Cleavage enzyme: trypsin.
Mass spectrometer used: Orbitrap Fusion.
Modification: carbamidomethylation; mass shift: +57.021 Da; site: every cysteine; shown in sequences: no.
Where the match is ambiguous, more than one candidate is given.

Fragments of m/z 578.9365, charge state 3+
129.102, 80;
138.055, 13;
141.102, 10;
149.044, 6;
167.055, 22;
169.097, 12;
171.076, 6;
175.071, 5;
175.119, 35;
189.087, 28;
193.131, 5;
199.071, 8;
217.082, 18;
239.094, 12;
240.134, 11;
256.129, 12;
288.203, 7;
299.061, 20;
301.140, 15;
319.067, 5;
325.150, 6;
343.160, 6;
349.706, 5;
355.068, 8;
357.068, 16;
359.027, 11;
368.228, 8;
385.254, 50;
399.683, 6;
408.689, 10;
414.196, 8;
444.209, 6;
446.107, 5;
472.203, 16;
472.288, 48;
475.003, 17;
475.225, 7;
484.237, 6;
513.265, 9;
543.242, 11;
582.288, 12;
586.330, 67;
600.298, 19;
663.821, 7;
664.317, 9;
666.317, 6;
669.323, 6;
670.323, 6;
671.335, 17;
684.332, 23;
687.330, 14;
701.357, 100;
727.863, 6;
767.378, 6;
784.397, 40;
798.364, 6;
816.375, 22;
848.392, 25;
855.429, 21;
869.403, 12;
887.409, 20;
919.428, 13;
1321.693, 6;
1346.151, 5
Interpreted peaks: y1 175.119, y2 288.203, y3 385.254, y3++ 193.131, y4 472.288, y5 586.330, y6 701.357, y7 848.392, y8 919.428, b2 217.082, b5 513.265, b6 600.298, b7 687.330, b8 816.375, b8++ 408.689, b9 887.409, b9++ 444.209, y3-NH3 368.228, y6-NH3 684.332, y7-CH4SO 784.397, y8-CH4SO 855.429, b2-H2O 199.071, b6-H2O 582.288, b7-H2O 669.323, b8-H2O 798.364, b8-H2O++ 399.683, b9-H2O 869.403, a2 189.087, internal PA-CO 141.102, internal PA 169.097, internal SS 175.071, internal PAS 256.129, internal PASS 343.160, internal PASSE 472.203, internal PASSEA 543.242
ID: SEKPASSEAM[+15.9949]DNSPIR
Estimated probability: 0.99
Molecular formula: C69H115N21O29S
Calculated mass: 1733.7890 Da
Mass error: -0.8 ppm
Bond coverage: 12 of 15
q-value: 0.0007
Stretches of unproven order: S1-E2, K3-A5